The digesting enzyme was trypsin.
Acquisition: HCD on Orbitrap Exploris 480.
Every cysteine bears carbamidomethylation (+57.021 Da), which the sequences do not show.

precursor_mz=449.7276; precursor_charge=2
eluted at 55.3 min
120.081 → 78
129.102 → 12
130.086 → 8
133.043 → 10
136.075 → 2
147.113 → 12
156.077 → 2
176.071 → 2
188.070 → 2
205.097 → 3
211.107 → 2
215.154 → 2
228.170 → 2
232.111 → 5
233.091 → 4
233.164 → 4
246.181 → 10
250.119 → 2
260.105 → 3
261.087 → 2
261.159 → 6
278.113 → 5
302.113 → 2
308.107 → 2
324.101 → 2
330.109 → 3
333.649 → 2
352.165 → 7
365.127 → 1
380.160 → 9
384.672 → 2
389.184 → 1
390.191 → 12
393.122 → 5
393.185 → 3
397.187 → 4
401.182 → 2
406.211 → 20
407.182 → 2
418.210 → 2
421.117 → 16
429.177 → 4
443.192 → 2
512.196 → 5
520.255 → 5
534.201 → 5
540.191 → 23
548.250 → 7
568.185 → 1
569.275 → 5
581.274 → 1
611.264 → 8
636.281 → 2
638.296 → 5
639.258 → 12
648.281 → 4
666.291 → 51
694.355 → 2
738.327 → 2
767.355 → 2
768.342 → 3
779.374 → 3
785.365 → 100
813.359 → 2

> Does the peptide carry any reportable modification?
Yes - dehydration on S3.

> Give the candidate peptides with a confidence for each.
* LFS(-h2o)YCVK, probability 90%

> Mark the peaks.
120.08 is Imm-F, 129.10 is y1-H2O, 130.09 is y1-NH3, 133.04 is Imm-C(cam), 136.08 is Imm-Y, 147.11 is y1, 205.10 is internal-S(-h2o)Y-CO, 228.17 is y2-H2O, 232.11 is internal-CV-CO, 233.09 is internal-S(-h2o)Y, 233.16 is a2, 246.18 is y2, 260.11 is internal-CV, 261.16 is b2, 324.10 is internal-YC, 380.16 is internal-FS(-h2o)Y, 384.67 is y6-NH3^2, 389.18 is y3-NH3, 393.12 is internal-S(-h2o)YC, 393.19 is y6^2, 406.21 is y3, 540.19 is internal-FS(-h2o)YC, 569.28 is y4, 638.30 is y5, 767.36 is y6-H2O, 768.34 is y6-NH3, 785.37 is y6

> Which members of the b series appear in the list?
b2.

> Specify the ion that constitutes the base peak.
What appears at m/z 785.365 is y6, namely the last 6 residues (FSYCVK), charge 1+.

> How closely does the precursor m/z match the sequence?
The mass error is -1.3 ppm, as the calculated m/z is 449.7282.

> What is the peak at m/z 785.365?
Ion y6 is the peak at m/z 785.365: the last 6 residues (FSYCVK), charge 1+.